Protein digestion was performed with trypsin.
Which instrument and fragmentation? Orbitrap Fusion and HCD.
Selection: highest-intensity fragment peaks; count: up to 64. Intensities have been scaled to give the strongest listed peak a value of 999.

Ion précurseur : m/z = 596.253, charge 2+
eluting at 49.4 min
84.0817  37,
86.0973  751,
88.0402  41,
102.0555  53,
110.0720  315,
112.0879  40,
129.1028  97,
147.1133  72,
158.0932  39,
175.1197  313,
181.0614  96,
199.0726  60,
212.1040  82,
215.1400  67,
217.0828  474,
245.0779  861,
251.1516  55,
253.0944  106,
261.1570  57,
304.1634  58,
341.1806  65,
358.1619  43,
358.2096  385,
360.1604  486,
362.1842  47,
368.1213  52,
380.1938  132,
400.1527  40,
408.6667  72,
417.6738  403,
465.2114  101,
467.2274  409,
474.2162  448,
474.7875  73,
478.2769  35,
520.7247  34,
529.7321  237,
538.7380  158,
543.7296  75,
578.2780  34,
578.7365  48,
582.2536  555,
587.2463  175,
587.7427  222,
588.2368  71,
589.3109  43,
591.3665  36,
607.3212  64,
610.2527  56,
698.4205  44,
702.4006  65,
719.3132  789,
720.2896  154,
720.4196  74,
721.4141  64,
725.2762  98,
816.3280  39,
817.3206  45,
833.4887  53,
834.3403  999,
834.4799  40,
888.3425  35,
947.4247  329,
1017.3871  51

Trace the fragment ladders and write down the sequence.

Taking the precursor at m/z 596.253 with its charge of 2+, we get a neutral mass of 1190.491 Da.

y ions in order from the C-terminus, measured from water plus a proton (19.018):
y1 175.1197: +156.1019 = R
y2 304.1634: +129.0437 = E
y3 467.2274: +163.0640 = Y
y4 582.2536: +115.0262 = D
y5 719.3132: +137.0596 = H
y6 834.3403: +115.0271 = D
y7 947.4247: +113.0844 = L/I
From: last y ion; to: whole peptide (MH+); difference: 244.07 = possibly D + E, or M(+15.99) + P

From a start of one proton (1.007), the b ions read from the N-terminal end:
b2 245.0779: +244.0706 = possibly D + E, or M(+15.99) + P
b3 358.1619: +113.0840 = L/I
b5 610.2527: +252.0908 = possibly D + H
b6 725.2762: +115.0235 = D
b7 888.3425: +163.0663 = Y
b8 1017.3871: +129.0446 = E
Subtracting water and the last b ion from MH+: 156.10 = R

The steps fix [gap 244.0706]LDHDYER, where a mass stands for residues that they leave open. L stands for leucine or isoleucine, which have the same mass.

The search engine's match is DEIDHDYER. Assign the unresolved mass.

244.0706 Da is DE, whose residues add up to 244.070.
The whole peptide comes to 1190.484 Da, against 1190.491 measured.

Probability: 99%
Identified fragments: 86.0973 is immonium L/I | 88.0402 is a1 | 102.0555 is immonium E | 110.0720 is immonium H | 112.0879 is immonium R-NH3 | 158.0932 is y1-NH3 | 175.1197 is y1 | 217.0828 is a2 | 245.0779 is b2 | 253.0944 is internal DH | 304.1634 is y2 | 358.1619 is b3 | 360.1604 is y5++ | 368.1213 is internal DHD | 408.6667 is y6-H2O++ | 417.6738 is y6++ | 465.2114 is y7-H2O++ | 467.2274 is y3 | 474.2162 is y7++ | 529.7321 is y8-H2O++ | 538.7380 is y8++ | 582.2536 is y4 | 587.2463 is precursor-H2O++ | 587.7427 is precursor-NH3++ | 610.2527 is b5 | 719.3132 is y5 | 725.2762 is b6 | 816.3280 is y6-H2O | 817.3206 is y6-NH3 | 834.3403 is y6 | 888.3425 is b7 | 947.4247 is y7 | 1017.3871 is b8